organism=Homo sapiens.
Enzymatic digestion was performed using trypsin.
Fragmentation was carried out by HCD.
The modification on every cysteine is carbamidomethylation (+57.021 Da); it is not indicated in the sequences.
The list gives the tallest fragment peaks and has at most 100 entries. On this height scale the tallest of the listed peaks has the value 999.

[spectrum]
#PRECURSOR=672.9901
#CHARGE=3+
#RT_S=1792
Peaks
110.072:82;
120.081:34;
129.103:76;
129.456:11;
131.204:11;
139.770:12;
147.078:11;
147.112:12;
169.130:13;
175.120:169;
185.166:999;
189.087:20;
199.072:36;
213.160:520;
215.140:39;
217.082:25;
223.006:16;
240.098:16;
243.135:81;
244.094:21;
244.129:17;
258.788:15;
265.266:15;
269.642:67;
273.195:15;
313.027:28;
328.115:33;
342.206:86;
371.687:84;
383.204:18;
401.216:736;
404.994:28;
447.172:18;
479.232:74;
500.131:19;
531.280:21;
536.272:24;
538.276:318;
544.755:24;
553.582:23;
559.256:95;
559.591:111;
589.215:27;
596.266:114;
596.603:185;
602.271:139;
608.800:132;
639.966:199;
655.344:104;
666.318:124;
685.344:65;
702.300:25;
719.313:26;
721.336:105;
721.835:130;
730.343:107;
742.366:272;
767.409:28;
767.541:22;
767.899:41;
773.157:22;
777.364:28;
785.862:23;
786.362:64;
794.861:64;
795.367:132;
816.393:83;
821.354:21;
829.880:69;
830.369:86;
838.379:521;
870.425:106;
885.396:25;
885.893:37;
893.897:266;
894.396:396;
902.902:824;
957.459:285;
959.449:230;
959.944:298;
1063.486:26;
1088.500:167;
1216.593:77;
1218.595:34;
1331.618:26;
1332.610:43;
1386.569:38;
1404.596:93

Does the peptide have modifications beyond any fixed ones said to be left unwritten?
No reportable modification.

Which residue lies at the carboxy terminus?
Arginine (R)

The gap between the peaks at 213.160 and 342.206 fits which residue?
The gap comes to 129.046. The residue that fits is glutamate (E), residue mass 129.043.

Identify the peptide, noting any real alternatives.
VLESEQDKMSQGFHPER [firm]

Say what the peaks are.
* 185.17 = a2
* 902.90 = y15 2+
* 401.22 = y3
* 838.38 = y14 2+
* 213.16 = b2
* 894.40 = y15-NH3 2+
* 538.28 = y4
* 959.94 = y16 2+ iso1
* 957.46 = y8
* 742.37 = y6
* 893.90 = y15-H2O 2+
* 959.45 = y16 2+
* 639.97 = y16 3+
* 175.12 = y1
* 1088.50 = y9
* 602.27 = y15 3+
* 608.80 = y10 2+
* 721.84 = y12-NH3 2+
* 666.32 = y11 2+
* 559.59 = y14 3+ iso1
* 730.34 = y12 2+
* 870.43 = y7
* 721.34 = y12-H2O 2+
* 559.26 = y14 3+
* 342.21 = b3
* 371.69 = y6 2+
* 110.07 = imm(H)
* 243.14 = internal LE
* 1216.59 = y10
* 479.23 = y8 2+
* 269.64 = y4 2+
* 685.34 = y5
* 794.86 = y13 2+
* 1332.61 = b12
* 215.14 = internal LE-CO
* 199.07 = internal ES-H2O
* 120.08 = imm(F)
* 1331.62 = y11
* 217.08 = internal ES
* 544.76 = y9 2+
* 785.86 = y13-H2O 2+
* 244.09 = internal QD
* 189.09 = internal ES-CO
* 383.20 = y3-H2O
* 244.13 = internal DK